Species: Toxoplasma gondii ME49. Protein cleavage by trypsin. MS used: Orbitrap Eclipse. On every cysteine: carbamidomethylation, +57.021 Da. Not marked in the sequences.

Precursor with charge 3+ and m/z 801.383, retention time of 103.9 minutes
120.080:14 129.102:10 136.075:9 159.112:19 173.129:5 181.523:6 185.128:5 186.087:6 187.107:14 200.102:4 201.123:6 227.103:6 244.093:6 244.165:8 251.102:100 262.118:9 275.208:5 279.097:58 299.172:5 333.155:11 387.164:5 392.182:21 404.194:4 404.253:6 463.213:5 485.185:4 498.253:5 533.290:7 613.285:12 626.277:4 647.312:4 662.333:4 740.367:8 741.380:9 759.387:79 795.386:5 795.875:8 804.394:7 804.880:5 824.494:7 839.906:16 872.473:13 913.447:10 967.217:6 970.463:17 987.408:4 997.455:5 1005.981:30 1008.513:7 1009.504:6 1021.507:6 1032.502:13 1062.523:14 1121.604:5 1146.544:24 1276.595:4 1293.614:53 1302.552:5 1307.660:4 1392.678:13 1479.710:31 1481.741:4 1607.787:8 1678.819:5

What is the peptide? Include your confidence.
DYLANFAQSVFNCLPEEEKK (prob. 99%)

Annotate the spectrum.
251.102 (a_2); 759.387 (y_6); 279.097 (b_2); 1293.614 (y_10); 1479.710 (y_12); 1005.981 (y_17++); 1146.544 (y_9); 392.182 (b_3); 159.112 (SV-CO internal); 970.463 (y_16++); 839.906 (y_14++); 120.080 (Imm-F); 187.107 (SV internal); 1062.523 (y_18++); 1032.502 (y_8); 1392.678 (y_11); 872.473 (y_7); 613.285 (PEEEK internal); 333.155 (ANF internal); 913.447 (y_15++); 129.102 (y_1-H2O); 262.118 (NF internal); 136.075 (Imm-Y); 741.380 (y_6-H2O); 1607.787 (y_13); 795.875 (y_13-NH3++); 740.367 (y_12++); 804.394 (y_13++); 533.290 (y_4); 186.087 (AN internal); 404.253 (y_3); 227.103 (PE internal); 795.386 (prec-H2O+++); 1678.819 (y_14); 185.128 (LA internal); 275.208 (y_2); 463.213 (b_4); 997.455 (y_17-NH3++); 299.172 (LAN internal); 662.333 (y_5); 1276.595 (y_10-NH3); 647.312 (y_10++); 404.194 (ANFA internal); 485.185 (PEEE internal); 200.102 (AQ internal)

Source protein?
phosphoglucomutase (alpha-D-glucose-1,6-bisphosphate-dependent) (GPM1, S8GGT0), residues 60 to 79.

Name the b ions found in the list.
b2, b3 and b4.